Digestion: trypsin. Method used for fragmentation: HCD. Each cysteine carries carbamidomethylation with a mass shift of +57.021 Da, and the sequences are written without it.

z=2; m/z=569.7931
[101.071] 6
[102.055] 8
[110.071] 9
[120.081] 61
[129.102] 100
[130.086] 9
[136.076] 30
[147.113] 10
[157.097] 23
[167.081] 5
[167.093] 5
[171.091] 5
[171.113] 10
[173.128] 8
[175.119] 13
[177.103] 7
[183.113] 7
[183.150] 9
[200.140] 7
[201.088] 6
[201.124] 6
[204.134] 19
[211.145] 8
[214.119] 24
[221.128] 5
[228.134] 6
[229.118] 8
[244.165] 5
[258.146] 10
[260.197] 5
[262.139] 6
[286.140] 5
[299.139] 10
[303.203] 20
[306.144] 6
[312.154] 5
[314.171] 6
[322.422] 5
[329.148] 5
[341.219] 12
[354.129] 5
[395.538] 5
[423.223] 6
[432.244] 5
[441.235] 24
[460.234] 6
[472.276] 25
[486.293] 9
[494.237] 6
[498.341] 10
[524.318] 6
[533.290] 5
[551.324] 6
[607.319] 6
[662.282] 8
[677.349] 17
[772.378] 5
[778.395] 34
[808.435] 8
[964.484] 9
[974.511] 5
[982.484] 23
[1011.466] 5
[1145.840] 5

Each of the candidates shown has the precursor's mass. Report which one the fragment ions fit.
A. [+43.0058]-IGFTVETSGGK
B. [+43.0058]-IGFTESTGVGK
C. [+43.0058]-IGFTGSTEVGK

Choice C, [+43.0058]-IGFTGSTEVGK. Counting the matched b and y ions gives 7 for A, 8 for B and 10 for C.

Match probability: 99%
Peak identities: 102.055: E immonium, 120.081: F immonium, 129.102: a(1), 130.086: y(1)-NH3, 147.113: y(1), 157.097: b(1), 201.124: int EV-CO, 204.134: y(2), 214.119: b(2), 229.118: int EV, 258.146: y(5)-H2O^2, 286.140: int EVG, 303.203: y(3), 306.144: int GFT, 432.244: y(4), 533.290: y(5), 677.349: y(7), 778.395: y(8), 982.484: y(10)